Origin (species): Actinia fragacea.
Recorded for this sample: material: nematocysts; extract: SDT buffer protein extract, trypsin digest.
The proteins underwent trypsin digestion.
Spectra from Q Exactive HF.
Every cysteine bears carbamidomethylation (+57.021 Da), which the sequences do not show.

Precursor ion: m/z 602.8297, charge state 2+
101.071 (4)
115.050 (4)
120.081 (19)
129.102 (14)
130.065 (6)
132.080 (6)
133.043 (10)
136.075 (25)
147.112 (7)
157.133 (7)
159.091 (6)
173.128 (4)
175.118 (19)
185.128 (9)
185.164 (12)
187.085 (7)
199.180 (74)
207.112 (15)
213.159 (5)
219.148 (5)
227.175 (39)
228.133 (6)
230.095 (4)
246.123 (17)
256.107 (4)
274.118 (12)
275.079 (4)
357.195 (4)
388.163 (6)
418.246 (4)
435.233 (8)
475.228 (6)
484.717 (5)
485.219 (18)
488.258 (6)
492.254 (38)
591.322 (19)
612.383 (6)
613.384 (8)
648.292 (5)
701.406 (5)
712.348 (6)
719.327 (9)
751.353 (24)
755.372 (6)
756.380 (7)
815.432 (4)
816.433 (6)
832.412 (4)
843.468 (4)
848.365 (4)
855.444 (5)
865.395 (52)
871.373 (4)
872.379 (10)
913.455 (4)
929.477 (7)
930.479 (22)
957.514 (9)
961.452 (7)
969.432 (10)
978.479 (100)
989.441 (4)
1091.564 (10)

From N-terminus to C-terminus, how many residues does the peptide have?
Residue count: 10.

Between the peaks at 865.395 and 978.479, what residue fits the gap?
The gap is 113.084, which matches leucine or isoleucine (L/I), residue mass 113.084.

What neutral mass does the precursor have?
1203.645 Da [(m/z − 1.00728) × 2].

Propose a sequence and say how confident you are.
* IILNCVGPYR (confidence 0.99)

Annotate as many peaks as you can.
175.118 = y1, 435.233 = y3, 492.254 = y4, 591.322 = y5, 751.353 = y6, 865.395 = y7, 978.479 = y8, 1091.564 = y9, 227.175 = b2, 475.228 = y4-NH3, 848.365 = y7-NH3, 961.452 = y8-NH3, 199.180 = a2, 228.133 = internal-LN, 275.079 = internal-NC, 388.163 = internal-LNC, 133.043 = imm(C(cam)), 136.075 = imm(Y)

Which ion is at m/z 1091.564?
The peak at m/z 1091.564 is y9: the last 9 residues (ILNCVGPYR), charge 1+.

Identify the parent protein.
Saccharopine dehydrogenase-like oxidoreductase (LOC116292468, A0A6P8HSK2, Actinia tenebrosa), residues 88 to 97.

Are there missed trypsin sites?
The peptide contains none.

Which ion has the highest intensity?
m/z 978.479 represents y8, namely the last 8 residues (LNCVGPYR), charge 1+.